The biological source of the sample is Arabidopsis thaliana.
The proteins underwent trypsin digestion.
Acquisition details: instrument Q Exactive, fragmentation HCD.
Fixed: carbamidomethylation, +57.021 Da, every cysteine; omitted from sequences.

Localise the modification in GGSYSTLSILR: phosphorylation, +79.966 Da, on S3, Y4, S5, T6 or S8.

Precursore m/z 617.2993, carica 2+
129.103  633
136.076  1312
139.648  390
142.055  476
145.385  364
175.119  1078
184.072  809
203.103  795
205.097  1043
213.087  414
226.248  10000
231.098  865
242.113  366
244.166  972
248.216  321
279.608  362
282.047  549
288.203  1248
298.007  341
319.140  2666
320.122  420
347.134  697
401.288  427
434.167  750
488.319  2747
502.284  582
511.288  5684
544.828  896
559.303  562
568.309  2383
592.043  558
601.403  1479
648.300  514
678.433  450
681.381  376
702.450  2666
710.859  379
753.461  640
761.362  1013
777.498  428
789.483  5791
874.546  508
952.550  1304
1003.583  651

S3 bears the modification, and the peptide is GGS(ph)YSTLSILR. What is seen for b3 at 282.047 and y8 at 952.550 fits S3 and does not fit Y4. S3 accounts for b3 at 282.047, y7 at 789.483 and y8 at 952.550, which S5 cannot do. Judged by y6 at 702.450, y7 at 789.483 and y8 at 952.550, the fit is to S3 and not to T6.

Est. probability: 99%
Interpreted peaks: 136.076 = Y immonium | 175.119 = y1 | 184.072 = b3-H3PO4 | 282.047 = b3 | 288.203 = y2 | 347.134 = b4-H3PO4 | 401.288 = y3 | 434.167 = b5-H3PO4 | 488.319 = y4 | 511.288 = y9-H3PO4++ | 568.309 = p-H3PO4++ | 601.403 = y5 | 648.300 = b7-H3PO4 | 702.450 = y6 | 789.483 = y7 | 952.550 = y8